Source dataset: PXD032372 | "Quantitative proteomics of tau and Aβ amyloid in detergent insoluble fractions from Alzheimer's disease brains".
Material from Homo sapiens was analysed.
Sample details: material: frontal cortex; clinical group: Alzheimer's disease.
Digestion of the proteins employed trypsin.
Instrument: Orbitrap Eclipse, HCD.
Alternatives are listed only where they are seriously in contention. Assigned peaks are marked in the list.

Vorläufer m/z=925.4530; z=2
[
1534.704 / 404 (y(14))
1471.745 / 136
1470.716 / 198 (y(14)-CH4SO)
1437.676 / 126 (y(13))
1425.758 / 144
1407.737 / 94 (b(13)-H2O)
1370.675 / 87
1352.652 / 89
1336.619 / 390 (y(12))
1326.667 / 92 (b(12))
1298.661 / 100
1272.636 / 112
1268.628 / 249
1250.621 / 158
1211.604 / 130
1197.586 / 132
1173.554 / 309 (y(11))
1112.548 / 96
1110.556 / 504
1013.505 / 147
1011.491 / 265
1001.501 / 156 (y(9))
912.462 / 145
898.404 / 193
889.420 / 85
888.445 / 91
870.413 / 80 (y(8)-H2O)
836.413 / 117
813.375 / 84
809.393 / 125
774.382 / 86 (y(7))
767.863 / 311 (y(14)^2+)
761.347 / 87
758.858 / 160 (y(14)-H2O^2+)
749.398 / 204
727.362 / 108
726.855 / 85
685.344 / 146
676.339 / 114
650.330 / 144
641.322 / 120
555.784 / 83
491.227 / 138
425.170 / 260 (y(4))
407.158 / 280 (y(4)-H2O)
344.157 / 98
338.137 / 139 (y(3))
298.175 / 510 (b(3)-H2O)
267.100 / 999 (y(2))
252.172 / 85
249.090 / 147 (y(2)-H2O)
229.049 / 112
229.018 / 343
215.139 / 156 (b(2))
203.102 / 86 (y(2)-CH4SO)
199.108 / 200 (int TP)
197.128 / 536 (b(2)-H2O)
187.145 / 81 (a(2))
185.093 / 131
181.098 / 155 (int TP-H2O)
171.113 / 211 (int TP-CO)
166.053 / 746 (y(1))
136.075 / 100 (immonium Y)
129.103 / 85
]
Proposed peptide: LTTPTYGDLNHLVSATM[+15.9949]
Confidence: 99%
Modifications: oxidation on M17
Explained intensity: 57%
Specificity: one end was not made by the enzyme